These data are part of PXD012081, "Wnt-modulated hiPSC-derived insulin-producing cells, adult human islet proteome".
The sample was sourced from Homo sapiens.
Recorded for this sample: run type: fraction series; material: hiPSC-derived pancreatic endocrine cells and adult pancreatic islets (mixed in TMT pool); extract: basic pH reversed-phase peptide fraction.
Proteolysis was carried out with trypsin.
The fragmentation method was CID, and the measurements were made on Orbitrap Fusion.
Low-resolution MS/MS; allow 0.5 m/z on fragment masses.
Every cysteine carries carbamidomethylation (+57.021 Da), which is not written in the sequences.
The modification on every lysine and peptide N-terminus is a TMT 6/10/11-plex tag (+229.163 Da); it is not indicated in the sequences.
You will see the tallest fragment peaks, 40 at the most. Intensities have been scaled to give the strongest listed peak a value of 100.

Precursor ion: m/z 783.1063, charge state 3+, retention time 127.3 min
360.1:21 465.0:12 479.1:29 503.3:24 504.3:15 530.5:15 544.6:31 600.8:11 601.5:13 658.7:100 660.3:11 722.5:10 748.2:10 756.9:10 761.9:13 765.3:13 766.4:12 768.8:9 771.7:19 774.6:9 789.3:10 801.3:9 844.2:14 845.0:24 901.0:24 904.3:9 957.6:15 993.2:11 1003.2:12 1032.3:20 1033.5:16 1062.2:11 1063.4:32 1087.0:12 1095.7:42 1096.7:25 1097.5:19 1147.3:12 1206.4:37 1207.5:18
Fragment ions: 479.1 (b4++), 544.6 (b5++), 600.8 (b6++), 658.7 (b7++), 660.3 (y6), 722.5 (b8++), 789.3 (y7), 901.0 (b11++), 904.3 (y8), 957.6 (b12++), 993.2 (b13++), 1003.2 (y15++), 1087.0 (b15++)
Candidates, best first:
1. LKQQMLDQDELLASTR 99%
Mods: only the fixed ones
Theoretical neutral mass: 2346.2983 Da
Bonds covered: 12 of 15
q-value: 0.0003
Taxon: Homo sapiens
Neutral mass: 2346.297 Da
Order not fixed by the main ion series: K2-Q4, S14-T15